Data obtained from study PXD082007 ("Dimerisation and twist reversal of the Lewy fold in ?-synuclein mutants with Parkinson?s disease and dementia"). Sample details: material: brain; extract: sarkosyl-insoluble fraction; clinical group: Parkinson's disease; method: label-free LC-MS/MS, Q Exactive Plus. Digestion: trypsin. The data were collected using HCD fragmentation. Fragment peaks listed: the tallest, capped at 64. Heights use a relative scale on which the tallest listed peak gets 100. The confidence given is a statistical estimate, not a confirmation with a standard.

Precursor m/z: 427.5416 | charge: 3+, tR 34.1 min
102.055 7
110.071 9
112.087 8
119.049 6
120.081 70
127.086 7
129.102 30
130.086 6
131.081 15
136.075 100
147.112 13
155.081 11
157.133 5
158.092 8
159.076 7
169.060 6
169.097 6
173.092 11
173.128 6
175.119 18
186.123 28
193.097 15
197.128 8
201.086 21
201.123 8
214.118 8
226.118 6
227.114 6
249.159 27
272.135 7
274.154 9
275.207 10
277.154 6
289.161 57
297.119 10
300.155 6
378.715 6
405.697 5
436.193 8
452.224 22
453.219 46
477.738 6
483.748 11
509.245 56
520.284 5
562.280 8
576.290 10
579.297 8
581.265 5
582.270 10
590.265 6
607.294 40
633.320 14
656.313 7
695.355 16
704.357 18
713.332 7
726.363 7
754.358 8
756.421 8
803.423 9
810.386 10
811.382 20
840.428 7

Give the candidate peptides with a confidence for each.
EGQRPGFGYGGR
Conf.: 99%

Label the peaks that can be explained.
102.055 -> a1, 112.087 -> immonium R-17, 120.081 -> immonium F, 127.086 -> internal-PG-28, 136.075 -> immonium Y, 155.081 -> internal-PG, 158.092 -> y1-17, 159.076 -> a2, 169.060 -> b2-18, 175.119 -> y1, 227.114 -> b4-18^2+, 272.135 -> y3-17, 289.161 -> y3, 297.119 -> b3-18, 405.697 -> y8^2+, 452.224 -> y4, 453.219 -> b4-18, 483.748 -> y9^2+, 509.245 -> y5, 576.290 -> y11^2+, 607.294 -> b6-18, 656.313 -> y6, 713.332 -> y7, 754.358 -> b7-18, 810.386 -> y8, 811.382 -> b8-18

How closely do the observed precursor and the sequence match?
Since the calculated m/z is 427.5425, the error works out to -2.2 ppm.

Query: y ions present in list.
y1, y3, y4, y5, y6, y7, y8, y9 and y11.

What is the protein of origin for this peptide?
Myelin basic protein (MBP, P02686), residues 253 to 264.

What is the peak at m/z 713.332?
m/z 713.332 corresponds to y7, i.e. the last 7 residues (GFGYGGR), charge 1+.